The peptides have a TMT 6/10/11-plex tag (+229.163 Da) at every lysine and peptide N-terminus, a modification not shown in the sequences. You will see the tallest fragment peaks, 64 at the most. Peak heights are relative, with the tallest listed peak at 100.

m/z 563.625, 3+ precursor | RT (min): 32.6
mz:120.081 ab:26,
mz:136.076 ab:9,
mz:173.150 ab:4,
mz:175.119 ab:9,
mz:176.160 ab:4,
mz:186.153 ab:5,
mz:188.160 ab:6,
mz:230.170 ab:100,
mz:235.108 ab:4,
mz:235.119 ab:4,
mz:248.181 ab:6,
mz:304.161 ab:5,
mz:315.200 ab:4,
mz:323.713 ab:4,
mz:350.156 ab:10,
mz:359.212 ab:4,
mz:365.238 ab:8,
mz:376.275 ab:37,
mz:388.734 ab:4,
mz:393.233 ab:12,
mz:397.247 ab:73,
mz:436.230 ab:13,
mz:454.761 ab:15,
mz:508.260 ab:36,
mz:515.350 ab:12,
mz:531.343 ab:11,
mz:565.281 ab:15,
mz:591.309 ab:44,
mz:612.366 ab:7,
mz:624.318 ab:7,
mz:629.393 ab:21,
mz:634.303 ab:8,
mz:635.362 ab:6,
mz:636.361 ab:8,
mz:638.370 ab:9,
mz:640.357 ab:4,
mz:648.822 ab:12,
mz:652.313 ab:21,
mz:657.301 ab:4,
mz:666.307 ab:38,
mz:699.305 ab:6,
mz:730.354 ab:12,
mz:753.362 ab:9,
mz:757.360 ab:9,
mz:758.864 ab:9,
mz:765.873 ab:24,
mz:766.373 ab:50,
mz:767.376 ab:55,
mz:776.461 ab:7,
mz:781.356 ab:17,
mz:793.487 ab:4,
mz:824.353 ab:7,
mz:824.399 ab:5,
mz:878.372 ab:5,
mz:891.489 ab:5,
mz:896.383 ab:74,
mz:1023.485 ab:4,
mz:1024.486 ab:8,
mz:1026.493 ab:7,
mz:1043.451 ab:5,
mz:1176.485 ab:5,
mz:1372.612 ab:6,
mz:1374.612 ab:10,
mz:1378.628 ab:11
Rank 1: YDGSEDFNRK
Confidence: almost certain, 99%
Lower-ranked matches: none
Monoisotopic mass: 1687.8571 Da; Matched intensity: 61%; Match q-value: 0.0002; Neutral mass: 1687.853 Da; Residues the ladder does not order: N8-R9
Assigned peaks:
mz:120.081 ab:26 [imm F],
mz:136.076 ab:9 [imm Y],
mz:173.150 ab:4 [n/a],
mz:175.119 ab:9 [n/a],
mz:176.160 ab:4 [n/a],
mz:186.153 ab:5 [n/a],
mz:188.160 ab:6 [n/a],
mz:230.170 ab:100 [whole tag],
mz:235.108 ab:4 [n/a],
mz:235.119 ab:4 [n/a],
mz:248.181 ab:6 [n/a],
mz:304.161 ab:5 [n/a],
mz:315.200 ab:4 [y3-NH3++],
mz:323.713 ab:4 [y3++],
mz:350.156 ab:10 [n/a],
mz:359.212 ab:4 [n/a],
mz:365.238 ab:8 [a1],
mz:376.275 ab:37 [y1],
mz:388.734 ab:4 [y4-NH3++],
mz:393.233 ab:12 [b1],
mz:397.247 ab:73 [y4++],
mz:436.230 ab:13 [n/a],
mz:454.761 ab:15 [y5++],
mz:508.260 ab:36 [b2],
mz:515.350 ab:12 [y2-NH3],
mz:531.343 ab:11 [n/a],
mz:565.281 ab:15 [b3],
mz:591.309 ab:44 [y8++],
mz:612.366 ab:7 [n/a],
mz:624.318 ab:7 [a4],
mz:629.393 ab:21 [y3-NH3],
mz:634.303 ab:8 [b4-H2O],
mz:635.362 ab:6 [n/a],
mz:636.361 ab:8 [n/a],
mz:638.370 ab:9 [n/a],
mz:640.357 ab:4 [n/a],
mz:648.822 ab:12 [y9++],
mz:652.313 ab:21 [b4],
mz:657.301 ab:4 [b9++],
mz:666.307 ab:38 [n/a],
mz:699.305 ab:6 [n/a],
mz:730.354 ab:12 [n/a],
mz:753.362 ab:9 [a5],
mz:757.360 ab:9 [n/a],
mz:758.864 ab:9 [n/a],
mz:765.873 ab:24 [n/a],
mz:766.373 ab:50 [n/a],
mz:767.376 ab:55 [n/a],
mz:776.461 ab:7 [y4-NH3],
mz:781.356 ab:17 [b5],
mz:793.487 ab:4 [y4],
mz:824.353 ab:7 [n/a],
mz:824.399 ab:5 [n/a],
mz:878.372 ab:5 [b6-H2O],
mz:891.489 ab:5 [y5-NH3],
mz:896.383 ab:74 [b6],
mz:1023.485 ab:4 [n/a],
mz:1024.486 ab:8 [n/a],
mz:1026.493 ab:7 [n/a],
mz:1043.451 ab:5 [b7],
mz:1176.485 ab:5 [n/a],
mz:1372.612 ab:6 [n/a],
mz:1374.612 ab:10 [n/a],
mz:1378.628 ab:11 [n/a]

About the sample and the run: Biological source: Drosophila melanogaster. The sample: run type: fraction series; strain: w1118; material: thorax (skeletal muscle), male; mixed conditions: age 1 week and 8 weeks; fraction: 8. Protease for the digest: trypsin. MS2 spectra: HCD, acquired on Orbitrap Fusion.